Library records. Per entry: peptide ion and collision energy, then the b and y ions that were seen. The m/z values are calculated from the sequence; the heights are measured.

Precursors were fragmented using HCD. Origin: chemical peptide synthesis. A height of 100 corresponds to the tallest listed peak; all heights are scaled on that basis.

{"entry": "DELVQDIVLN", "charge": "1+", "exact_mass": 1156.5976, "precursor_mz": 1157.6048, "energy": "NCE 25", "peaks": {"245.077": [5, "b2"], "358.161": [38, "b3"], "457.229": [48, "b4"], "585.288": [18, "b5"], "700.315": [63, "b6"], "701.383": [7, "y6"], "813.399": [100, "b7"], "912.467": [85, "b8"], "1025.551": [27, "b9"]}}

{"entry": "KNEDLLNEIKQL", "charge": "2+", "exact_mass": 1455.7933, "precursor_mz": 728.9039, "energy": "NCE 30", "peaks": {"132.102": [7, "y1"], "260.160": [84, "y2"], "372.188": [16, "b3"], "388.255": [100, "y3"], "414.217": [2, "b7++"], "478.738": [11, "b8++"], "487.215": [33, "b4"], "501.340": [20, "y4"], "599.327": [7, "b10++"], "600.299": [29, "b5"], "607.835": [22, "y10++"], "630.382": [7, "y5"], "663.357": [78, "b11++"], "713.383": [36, "b6"], "744.425": [16, "y6"], "827.426": [18, "b7"], "857.509": [9, "y7"], "956.468": [47, "b8"], "970.593": [7, "y8"], "1069.552": [69, "b9"], "1085.620": [7, "y9"], "1197.647": [40, "b10"], "1214.663": [4, "y10"], "1328.706": [4, "y11"]}}

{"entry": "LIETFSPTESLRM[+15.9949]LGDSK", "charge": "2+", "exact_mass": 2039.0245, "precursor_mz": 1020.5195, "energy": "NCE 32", "peaks": {"147.113": [13, "y1"], "227.175": [100, "b2"], "234.145": [83, "y2"], "349.172": [9, "y3"], "356.218": [35, "b3"], "406.193": [17, "y4"], "457.266": [39, "b4"], "519.277": [9, "y5"], "604.334": [9, "b5"], "666.313": [9, "y6"], "675.340": [30, "y12++"], "691.366": [9, "b6"], "718.856": [22, "y13++"], "761.385": [26, "b13++"], "792.390": [13, "y14++"], "842.914": [30, "y15++"], "907.435": [30, "y16++"], "963.977": [9, "y17++"], "1022.530": [22, "y9"], "1151.573": [9, "y10"], "1349.673": [83, "y12"], "1436.705": [43, "y13"], "1583.773": [13, "y14"], "1684.821": [13, "y15"], "1806.894": [9, "b16"], "1813.864": [9, "y16"]}}